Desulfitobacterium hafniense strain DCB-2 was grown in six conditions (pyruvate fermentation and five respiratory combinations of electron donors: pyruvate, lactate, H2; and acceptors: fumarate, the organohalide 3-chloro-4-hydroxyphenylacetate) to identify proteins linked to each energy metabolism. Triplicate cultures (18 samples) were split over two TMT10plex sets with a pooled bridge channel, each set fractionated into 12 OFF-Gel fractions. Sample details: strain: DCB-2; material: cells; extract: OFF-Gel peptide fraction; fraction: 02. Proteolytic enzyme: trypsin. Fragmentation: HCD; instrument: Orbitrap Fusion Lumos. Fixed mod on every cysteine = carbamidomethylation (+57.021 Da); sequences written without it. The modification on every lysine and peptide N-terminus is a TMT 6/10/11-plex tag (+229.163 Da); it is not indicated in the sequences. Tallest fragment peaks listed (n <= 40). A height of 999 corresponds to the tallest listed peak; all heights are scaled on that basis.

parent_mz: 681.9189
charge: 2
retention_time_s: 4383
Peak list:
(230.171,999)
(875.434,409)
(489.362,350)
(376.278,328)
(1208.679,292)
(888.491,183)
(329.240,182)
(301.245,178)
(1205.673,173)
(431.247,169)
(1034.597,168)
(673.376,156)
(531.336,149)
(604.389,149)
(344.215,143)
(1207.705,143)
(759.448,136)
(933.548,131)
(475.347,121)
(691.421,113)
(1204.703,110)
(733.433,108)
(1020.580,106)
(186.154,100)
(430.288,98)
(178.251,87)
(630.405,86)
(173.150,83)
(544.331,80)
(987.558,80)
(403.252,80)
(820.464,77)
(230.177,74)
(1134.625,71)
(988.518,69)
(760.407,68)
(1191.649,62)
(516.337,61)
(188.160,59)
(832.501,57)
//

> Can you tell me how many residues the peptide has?
It has 8 residues.

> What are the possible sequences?
VTTVEEVK 99%

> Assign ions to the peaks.
230.171 = whole tag | 301.245 = a1 | 329.240 = b1 | 376.278 = y1 | 430.288 = b2 | 475.347 = y2 | 531.336 = b3 | 604.389 = y3 | 630.405 = b4 | 733.433 = y4 | 759.448 = b5 | 832.501 = y5 | 888.491 = b6 | 933.548 = y6 | 987.558 = b7 | 1034.597 = y7

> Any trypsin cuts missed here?
Zero missed sites.

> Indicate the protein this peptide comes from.
XkdN-like protein (Dhaf_4806, B8FZ49), residues 113 to 120.

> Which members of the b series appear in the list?
b1, b2, b3, b4, b5, b6 and b7.

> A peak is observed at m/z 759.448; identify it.
Peak at m/z 759.448, assigned b5: the first 5 residues (VTTVE), charge 1+.